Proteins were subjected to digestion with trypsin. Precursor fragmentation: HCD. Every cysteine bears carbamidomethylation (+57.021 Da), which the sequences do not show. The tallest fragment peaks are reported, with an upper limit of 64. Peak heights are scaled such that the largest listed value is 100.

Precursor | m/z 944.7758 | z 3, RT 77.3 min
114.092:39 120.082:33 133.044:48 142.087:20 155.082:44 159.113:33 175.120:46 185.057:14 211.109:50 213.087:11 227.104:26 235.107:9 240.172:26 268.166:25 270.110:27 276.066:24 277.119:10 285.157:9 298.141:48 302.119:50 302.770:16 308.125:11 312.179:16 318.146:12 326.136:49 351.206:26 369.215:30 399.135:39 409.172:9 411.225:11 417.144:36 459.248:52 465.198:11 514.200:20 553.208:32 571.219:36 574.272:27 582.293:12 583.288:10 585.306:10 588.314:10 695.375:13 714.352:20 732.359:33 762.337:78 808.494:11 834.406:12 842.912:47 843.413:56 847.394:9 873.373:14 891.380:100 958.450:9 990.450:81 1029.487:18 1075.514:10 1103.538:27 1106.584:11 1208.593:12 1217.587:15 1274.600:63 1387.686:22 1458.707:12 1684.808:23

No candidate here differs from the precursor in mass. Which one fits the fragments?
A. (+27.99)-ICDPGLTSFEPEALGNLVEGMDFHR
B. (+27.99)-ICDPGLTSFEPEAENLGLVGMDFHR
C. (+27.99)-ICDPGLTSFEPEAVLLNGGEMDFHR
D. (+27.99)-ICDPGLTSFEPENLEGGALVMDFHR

A ((+27.99)-ICDPGLTSFEPEALGNLVEGMDFHR).

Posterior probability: 90%
Identified fragments:
m/z 175.120: y1 +R
m/z 312.179: y2 +H
m/z 459.248: y3 +F
m/z 574.272: y4 +D
m/z 762.337: y6 +GM
m/z 891.380: y7 +E
m/z 990.450: y8 +V
m/z 1103.538: y9 +L
m/z 1217.587: y10 +N
m/z 1274.600: y11 +G
m/z 1387.686: y12 +L
m/z 1458.707: y13 +A
m/z 1684.808: y15 +PE
m/z 842.912: y15²⁺
m/z 1208.593: y22²⁺
m/z 142.087: b1 +(+27.99)-I
m/z 302.119: b2 +C
m/z 417.144: b3 +D
m/z 514.200: b4 +P
m/z 571.219: b5 +G
m/z 873.373: y7-H2O
m/z 834.406: y15-NH3²⁺
m/z 399.135: b3-H2O
m/z 553.208: b5-H2O
m/z 114.092: a1
m/z 155.082: int. PG
m/z 213.087: int. DP
m/z 227.104: int. EP
m/z 235.107: int. SF
m/z 268.166: int. PGL
m/z 270.110: int. DPG
m/z 276.066: int. CD
m/z 277.119: int. FE
m/z 285.157: int. LGN
m/z 298.141: int. PEA
m/z 369.215: int. PGLT
m/z 411.225: int. PEAL
m/z 465.198: int. TSFE
m/z 582.293: int. PEALGN
m/z 120.082: F immonium
m/z 133.044: C(cam) immonium
m/z 843.413: y15²⁺+i